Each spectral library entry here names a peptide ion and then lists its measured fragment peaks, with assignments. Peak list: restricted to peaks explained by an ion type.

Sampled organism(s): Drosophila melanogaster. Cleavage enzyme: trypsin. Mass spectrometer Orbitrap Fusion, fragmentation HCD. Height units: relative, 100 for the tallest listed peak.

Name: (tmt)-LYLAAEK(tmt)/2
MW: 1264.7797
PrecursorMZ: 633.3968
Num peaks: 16
136.075 12 imm Y
230.170 100 tag ion
315.259 11 a1
343.254 19 b1
376.275 49 y1
478.322 4 a2
505.317 5 y2
506.317 16 b2
576.355 9 y3
619.401 12 b3
647.391 14 y4
690.437 11 b4
760.474 8 y5
862.523 3 a6
890.518 17 b6
923.539 10 y6
Estimated probability: 0.99

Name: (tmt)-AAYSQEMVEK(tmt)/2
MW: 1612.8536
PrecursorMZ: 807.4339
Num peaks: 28
136.075 7 imm Y
230.169 100 tag ion
273.212 19 a1
301.206 32 b1
344.249 20 a2
372.244 45 b2
376.275 42 y1
505.318 30 y2
507.314 20 a3
535.308 31 b3
604.387 19 y3
622.338 22 b4
722.406 6 a5
735.426 23 y4
750.397 16 b5
798.428 11 parent-H2O++
851.445 9 a6
864.471 16 y5
879.441 46 b6
975.500 8 y6-NH3
982.480 7 a7
992.526 9 y6
1010.478 36 b7
1079.561 23 y7
1109.550 24 b8
1238.592 11 b9
1242.621 11 y8
1313.656 12 y9
Estimated probability: 0.99

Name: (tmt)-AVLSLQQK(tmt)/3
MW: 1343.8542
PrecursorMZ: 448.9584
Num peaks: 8
230.170 57 tag ion
301.206 33 b1
376.276 99 y1
400.276 81 b2
504.334 62 y2
513.358 35 b3
582.383 47 b4-H2O
600.392 100 b4
Estimated probability: 0.99

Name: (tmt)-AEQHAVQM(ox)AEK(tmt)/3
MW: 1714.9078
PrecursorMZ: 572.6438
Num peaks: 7
110.071 100 imm H
230.170 23 tag ion
348.187 50 b4++
376.276 26 y1
383.705 14 b5++
558.308 54 b3
576.355 34 y3
Estimated probability: 0.99

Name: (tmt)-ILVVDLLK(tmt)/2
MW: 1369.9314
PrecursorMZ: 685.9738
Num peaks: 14
230.170 100 tag ion
315.259 29 a1
343.254 61 b1
376.276 41 y1
456.338 25 b2
489.360 18 y2
555.407 24 b3
602.444 23 y3
654.476 15 b4
717.468 22 y4
769.501 31 b5
816.539 28 y5
882.583 14 b6
1028.688 17 y7
Estimated probability: 0.99

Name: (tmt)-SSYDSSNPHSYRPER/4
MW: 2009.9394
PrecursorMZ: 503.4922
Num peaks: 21
110.071 51 imm H
136.076 100 imm Y
175.119 25 y1
207.124 10 int(PH-CO)
230.170 30 tag ion
235.119 16 int(PH)
317.202 15 b1
376.239 12 a2
404.209 19 y6++
404.235 43 b2
464.224 16 y7-NH3++
472.737 45 y7++
521.264 70 y8++
539.301 9 a3
567.299 26 b3
578.285 8 y9++
665.317 11 y11++
682.324 52 b4
769.361 12 b5
790.385 18 y6-NH3
807.406 9 y6
Estimated probability: 0.99